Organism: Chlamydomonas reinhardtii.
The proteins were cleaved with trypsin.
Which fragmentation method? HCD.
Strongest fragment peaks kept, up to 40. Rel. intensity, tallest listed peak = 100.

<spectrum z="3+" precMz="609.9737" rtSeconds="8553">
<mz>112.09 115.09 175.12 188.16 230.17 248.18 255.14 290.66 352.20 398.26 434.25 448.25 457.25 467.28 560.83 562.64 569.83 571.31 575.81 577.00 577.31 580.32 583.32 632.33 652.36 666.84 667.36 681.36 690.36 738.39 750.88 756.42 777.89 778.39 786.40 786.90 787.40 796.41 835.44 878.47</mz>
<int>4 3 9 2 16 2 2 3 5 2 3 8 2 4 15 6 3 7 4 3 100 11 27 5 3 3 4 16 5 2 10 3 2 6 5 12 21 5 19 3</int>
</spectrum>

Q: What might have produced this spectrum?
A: [TMT6plex]-PAS[Phospho]AGGSRPGTPGGPPR, 99%

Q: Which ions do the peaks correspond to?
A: imm. R-NH3 112.09, y1 175.12, tag ion 230.17, y2-NH3 255.14, y6++ 290.66, y3-NH3 352.20, b2 398.26, b8-H3PO4++ 448.25, b3-H3PO4 467.28, b11-H3PO4++ 575.81, parent-H3PO4+++ 577.31, y6 580.32, y14++ 632.33, b6-H3PO4 652.36, y15-H3PO4++ 666.84, y8 738.39, y9 835.44